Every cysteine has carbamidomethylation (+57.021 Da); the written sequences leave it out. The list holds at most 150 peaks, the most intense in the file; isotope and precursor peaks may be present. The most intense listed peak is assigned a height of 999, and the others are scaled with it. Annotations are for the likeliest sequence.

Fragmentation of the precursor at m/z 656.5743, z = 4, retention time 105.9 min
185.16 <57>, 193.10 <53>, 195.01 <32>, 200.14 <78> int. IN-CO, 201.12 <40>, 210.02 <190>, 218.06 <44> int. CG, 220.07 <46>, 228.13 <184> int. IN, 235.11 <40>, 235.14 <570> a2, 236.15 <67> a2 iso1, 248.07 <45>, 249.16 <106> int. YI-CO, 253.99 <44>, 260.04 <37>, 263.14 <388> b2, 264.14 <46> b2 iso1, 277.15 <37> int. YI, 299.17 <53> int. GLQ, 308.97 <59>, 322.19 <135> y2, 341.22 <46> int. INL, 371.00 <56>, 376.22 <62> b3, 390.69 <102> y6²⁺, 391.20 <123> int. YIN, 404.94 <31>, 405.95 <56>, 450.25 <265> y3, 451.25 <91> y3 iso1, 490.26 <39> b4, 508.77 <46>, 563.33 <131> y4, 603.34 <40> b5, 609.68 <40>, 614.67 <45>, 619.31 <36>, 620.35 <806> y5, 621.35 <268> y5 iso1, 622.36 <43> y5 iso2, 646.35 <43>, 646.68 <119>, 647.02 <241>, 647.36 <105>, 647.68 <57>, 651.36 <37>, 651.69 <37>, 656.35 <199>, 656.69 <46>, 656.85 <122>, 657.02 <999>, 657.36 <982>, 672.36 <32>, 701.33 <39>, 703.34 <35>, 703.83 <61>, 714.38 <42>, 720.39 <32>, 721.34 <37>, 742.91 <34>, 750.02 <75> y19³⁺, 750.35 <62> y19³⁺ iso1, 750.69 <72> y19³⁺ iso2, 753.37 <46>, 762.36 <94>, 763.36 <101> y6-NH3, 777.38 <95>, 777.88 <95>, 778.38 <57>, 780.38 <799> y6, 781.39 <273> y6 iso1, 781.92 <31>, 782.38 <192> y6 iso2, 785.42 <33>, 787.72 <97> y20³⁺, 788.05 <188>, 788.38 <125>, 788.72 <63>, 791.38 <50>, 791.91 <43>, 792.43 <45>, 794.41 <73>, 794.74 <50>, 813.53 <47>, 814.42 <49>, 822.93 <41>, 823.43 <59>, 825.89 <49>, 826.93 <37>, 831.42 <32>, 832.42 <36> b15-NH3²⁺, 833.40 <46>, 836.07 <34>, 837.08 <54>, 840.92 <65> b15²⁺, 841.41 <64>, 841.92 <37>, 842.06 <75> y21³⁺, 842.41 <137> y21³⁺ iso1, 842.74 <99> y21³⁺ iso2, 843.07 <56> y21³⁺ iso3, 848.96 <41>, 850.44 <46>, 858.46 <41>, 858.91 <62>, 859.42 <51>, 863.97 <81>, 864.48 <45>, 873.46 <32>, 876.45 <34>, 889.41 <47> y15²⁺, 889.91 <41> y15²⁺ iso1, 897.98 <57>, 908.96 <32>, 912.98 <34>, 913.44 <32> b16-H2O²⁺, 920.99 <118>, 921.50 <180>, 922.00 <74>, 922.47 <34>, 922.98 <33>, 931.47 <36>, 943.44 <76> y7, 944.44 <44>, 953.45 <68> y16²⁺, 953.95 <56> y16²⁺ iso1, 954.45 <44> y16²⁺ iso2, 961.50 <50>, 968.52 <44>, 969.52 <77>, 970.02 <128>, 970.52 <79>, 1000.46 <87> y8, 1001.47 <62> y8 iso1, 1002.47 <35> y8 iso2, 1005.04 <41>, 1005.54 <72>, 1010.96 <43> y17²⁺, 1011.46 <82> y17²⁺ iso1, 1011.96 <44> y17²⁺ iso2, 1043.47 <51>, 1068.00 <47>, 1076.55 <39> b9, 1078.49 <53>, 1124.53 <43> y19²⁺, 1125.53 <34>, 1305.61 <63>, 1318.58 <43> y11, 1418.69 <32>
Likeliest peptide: VYINLDKETKTGTCGYCGLQFR (high)
Modifications: only the fixed ones | Formula: C114H179N31O36S2 | Calculated mass: 2622.2570 Da | Explained intensity: 46% | Cleavages seen: 16 of 21 | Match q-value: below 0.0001 | Observed mass: 2622.268 Da

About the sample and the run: The study covers Homo sapiens and Mus musculus. The protein sample was treated with trypsin for digestion. Tandem mass spectra were obtained on Q Exactive.